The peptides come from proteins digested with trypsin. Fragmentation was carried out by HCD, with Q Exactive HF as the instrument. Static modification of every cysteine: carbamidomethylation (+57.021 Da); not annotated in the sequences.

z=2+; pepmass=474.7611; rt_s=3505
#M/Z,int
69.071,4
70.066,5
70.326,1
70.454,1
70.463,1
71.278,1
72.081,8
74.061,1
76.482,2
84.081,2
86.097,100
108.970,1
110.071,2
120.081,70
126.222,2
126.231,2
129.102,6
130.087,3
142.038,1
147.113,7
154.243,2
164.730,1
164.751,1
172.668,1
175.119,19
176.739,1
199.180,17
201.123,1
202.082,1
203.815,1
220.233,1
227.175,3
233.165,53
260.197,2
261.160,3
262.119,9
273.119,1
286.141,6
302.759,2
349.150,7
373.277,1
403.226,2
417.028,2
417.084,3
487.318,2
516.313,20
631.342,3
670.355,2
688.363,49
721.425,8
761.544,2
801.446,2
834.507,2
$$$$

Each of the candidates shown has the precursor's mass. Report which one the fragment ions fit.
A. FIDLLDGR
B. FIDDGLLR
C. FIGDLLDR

C fits best. Number of matched b and y ions: 4 for A, 4 for B and 7 for C.

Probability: 99%
Annotation:
y1+ +R	175.119
y3+ +LD	403.226
y4+ +L	516.313
y5+ +D	631.342
y6+ +G	688.363
y7+ +I	801.446
b2+ +FI	261.160
y2-NH3+	273.119
y6-H2O+	670.355
a2+	233.165
internal LL-CO	199.180
internal LL	227.175
internal IGD	286.141
imm. L/I	86.097
imm. F	120.081